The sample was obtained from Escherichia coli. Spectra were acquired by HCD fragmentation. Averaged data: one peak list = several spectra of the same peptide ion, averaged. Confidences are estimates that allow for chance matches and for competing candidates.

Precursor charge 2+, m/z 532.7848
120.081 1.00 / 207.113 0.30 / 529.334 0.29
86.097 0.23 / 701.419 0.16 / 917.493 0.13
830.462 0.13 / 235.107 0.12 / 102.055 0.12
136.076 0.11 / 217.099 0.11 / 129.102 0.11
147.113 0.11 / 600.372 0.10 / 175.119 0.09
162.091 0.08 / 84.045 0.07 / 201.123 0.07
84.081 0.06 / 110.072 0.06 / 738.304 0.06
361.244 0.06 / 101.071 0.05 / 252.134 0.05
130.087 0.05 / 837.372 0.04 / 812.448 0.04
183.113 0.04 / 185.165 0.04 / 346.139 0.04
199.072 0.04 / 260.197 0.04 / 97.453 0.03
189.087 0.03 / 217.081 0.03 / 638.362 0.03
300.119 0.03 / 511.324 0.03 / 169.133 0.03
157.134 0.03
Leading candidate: FSETAPATLK
Reliability: 99%
Molecular formula: C48H77N11O16 | Monoisotopic mass: 1063.5550 Da | Matched intensity: 80% | Source protein: Phosphoglycerate kinase (pgk, P0A799) | Position in protein: 263-272 | Residues the ladder does not order: P6-A7
Peak labels: 84.045 [imm. E-H2O], 84.081 [imm. K-NH3], 86.097 [imm. L/I], 102.055 [imm. E], 120.081 [imm. F], 129.102 [y1-H2O], 130.087 [y1-NH3], 147.113 [y1], 189.087 [int(SE-CO)], 199.072 [int(SE-H2O)], 207.113 [a2], 217.081 [int(SE)], 217.099 [b2-H2O], 235.107 [b2], 260.197 [y2], 346.139 [b3-H2O], 361.244 [y3], 511.324 [y5-H2O], 529.334 [y5], 600.372 [y6], 701.419 [y7], 812.448 [y8-H2O], 830.462 [y8], 917.493 [y9]